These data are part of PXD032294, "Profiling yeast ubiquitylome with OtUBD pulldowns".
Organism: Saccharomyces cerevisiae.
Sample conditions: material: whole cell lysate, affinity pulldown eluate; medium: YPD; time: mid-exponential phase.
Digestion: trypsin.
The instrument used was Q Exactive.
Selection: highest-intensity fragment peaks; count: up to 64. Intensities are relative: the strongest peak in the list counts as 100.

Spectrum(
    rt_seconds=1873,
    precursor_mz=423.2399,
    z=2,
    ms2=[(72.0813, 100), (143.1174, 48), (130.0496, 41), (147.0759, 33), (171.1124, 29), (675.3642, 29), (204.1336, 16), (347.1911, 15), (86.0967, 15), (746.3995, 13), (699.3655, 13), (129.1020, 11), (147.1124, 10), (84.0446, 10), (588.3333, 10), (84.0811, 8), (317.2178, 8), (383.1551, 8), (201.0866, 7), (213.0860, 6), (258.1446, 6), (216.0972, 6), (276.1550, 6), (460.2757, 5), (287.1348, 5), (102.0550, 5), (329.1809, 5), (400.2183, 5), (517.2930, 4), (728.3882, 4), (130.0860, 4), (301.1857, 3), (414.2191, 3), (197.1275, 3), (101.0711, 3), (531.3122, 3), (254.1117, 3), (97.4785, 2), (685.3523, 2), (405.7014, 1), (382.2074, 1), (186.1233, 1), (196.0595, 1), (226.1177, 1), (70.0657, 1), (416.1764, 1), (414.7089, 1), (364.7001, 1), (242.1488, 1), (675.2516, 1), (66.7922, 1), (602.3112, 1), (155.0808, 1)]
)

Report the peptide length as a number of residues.
Peptide length = 9 residues.

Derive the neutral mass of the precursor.
Subtract 1.00728 from the m/z and multiply the result by 2: 844.465 Da.

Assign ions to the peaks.
147.1124 = y1 +K; 276.1550 = y2 +E; 347.1911 = y3 +A; 460.2757 = y4 +I; 531.3122 = y5 +A; 588.3333 = y6 +G; 675.3642 = y7 +S; 746.3995 = y8 +A; 171.1124 = b2 +VA; 258.1446 = b3 +S; 699.3655 = b8; 129.1020 = y1-H2O; 130.0860 = y1-NH3; 329.1809 = y3-H2O; 728.3882 = y8-H2O; 364.7001 = y8-H2O²⁺; 143.1174 = a2; 201.0866 = int. AE; 216.0972 = int. ASG; 242.1488 = int. GAI; 287.1348 = int. ASGA; 72.0813 = imm. V; 84.0446 = imm. E-H2O; 84.0811 = imm. K-NH3; 86.0967 = imm. L/I; 102.0550 = imm. E

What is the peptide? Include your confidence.
1. VASGAIAEK: secure

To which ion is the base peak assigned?
The peak at m/z 72.0813 comes from imm. V, that is, the immonium ion of valine.